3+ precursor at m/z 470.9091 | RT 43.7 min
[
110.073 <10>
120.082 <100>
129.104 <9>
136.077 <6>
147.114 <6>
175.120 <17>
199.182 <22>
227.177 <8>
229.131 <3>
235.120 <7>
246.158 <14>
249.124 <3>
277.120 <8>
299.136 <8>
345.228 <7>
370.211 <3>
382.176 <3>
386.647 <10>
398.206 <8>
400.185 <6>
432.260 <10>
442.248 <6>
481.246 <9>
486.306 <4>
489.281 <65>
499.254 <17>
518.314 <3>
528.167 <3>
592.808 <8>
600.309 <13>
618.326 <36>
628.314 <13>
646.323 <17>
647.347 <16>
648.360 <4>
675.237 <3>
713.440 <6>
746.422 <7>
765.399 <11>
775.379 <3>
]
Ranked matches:
  TPSGGVFFEGSVAR (high, 99%)
Modifications: none
Molecular formula: C63H95N17O20
Calculated mass: 1409.6939 Da
Mass error: +8.2 ppm
Intensity explained: 73%
Protein match: Sushi domain-containing protein 4 (SUSD4, Q5VX71)
Location: 69-82
Species: Homo sapiens
Measured neutral mass: 1409.705 Da
Order taken from the database: T1-G5
Fragment matches:
[
110.073 <10> "?"
120.082 <100> "Imm-F"
129.104 <9> "?"
136.077 <6> "?"
147.114 <6> "?"
175.120 <17> "y(1)"
199.182 <22> "?"
227.177 <8> "?"
229.131 <3> "y(2)-NH3"
235.120 <7> "?"
246.158 <14> "y(2)"
249.124 <3> "int. FE-CO"
277.120 <8> "int. FE"
299.136 <8> "int. PSGG"
345.228 <7> "y(3)"
370.211 <3> "?"
382.176 <3> "b(5)-H2O"
386.647 <10> "?"
398.206 <8> "int. PSGGV"
400.185 <6> "b(5)"
432.260 <10> "y(4)"
442.248 <6> "?"
481.246 <9> "b(6)-H2O"
486.306 <4> "?"
489.281 <65> "y(5)"
499.254 <17> "b(6)"
518.314 <3> "?"
528.167 <3> "?"
592.808 <8> "?"
600.309 <13> "y(6)-H2O"
618.326 <36> "y(6)"
628.314 <13> "b(7)-H2O"
646.323 <17> "b(7)"
647.347 <16> "?"
648.360 <4> "?"
675.237 <3> "?"
713.440 <6> "?"
746.422 <7> "?"
765.399 <11> "y(7)"
775.379 <3> "b(8)-H2O"
]

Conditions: The specimen is from Homo sapiens. enzyme=trypsin. The method of fragmentation was HCD.